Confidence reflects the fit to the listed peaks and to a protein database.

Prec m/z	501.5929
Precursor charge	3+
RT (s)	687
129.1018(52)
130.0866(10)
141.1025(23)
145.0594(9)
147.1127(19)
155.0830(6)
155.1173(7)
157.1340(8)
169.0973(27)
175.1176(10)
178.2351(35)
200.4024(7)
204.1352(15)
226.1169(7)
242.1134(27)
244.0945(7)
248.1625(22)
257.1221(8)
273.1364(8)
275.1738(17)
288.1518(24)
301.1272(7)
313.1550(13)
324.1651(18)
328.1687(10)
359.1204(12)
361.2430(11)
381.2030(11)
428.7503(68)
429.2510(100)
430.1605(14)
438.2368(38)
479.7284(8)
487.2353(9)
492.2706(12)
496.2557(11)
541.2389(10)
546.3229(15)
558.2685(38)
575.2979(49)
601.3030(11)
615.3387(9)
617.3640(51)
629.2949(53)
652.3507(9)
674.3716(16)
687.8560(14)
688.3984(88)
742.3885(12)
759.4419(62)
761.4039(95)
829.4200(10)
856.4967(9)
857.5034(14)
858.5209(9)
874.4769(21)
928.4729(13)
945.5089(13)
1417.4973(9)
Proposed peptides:
  KAADGDAISVHYAGK, 0.99
Modifications: none
Elemental formula: C65H103N19O22
Matched intensity: 41%
Backbone bonds with an ion: 9 of 14
Protein: Uncharacterized protein (I4F81_009048, A0ACC3C9Q3)
Residues: 106-120
Precursor neutral mass: 1501.757 Da
What each peak is: y1-H2O = 129.1018 | y1-NH3 = 130.0866 | y1 = 147.1127 | y2 = 204.1352 | int(ADG) = 244.0945 | y3 = 275.1738 | y5++ = 288.1518 | int(ADGD) = 359.1204 | y7++ = 381.2030 | y4 = 438.2368 | int(SVHY) = 487.2353 | b6-NH3 = 541.2389 | y5-NH3 = 558.2685 | y5 = 575.2979 | b7 = 629.2949 | y6 = 674.3716 | b8 = 742.3885 | y7 = 761.4039 | b9 = 829.4200 | y8 = 874.4769 | b10 = 928.4729 | y9 = 945.5089

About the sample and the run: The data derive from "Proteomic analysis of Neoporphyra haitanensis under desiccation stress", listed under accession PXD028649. The sample was taken from Pyropia haitanensis. Conditions of this sample: material: thalli; treatment: desiccation to 5% relative water content. The proteins were cleaved with trypsin. Precursors were fragmented using HCD; instrument: Orbitrap Fusion Lumos.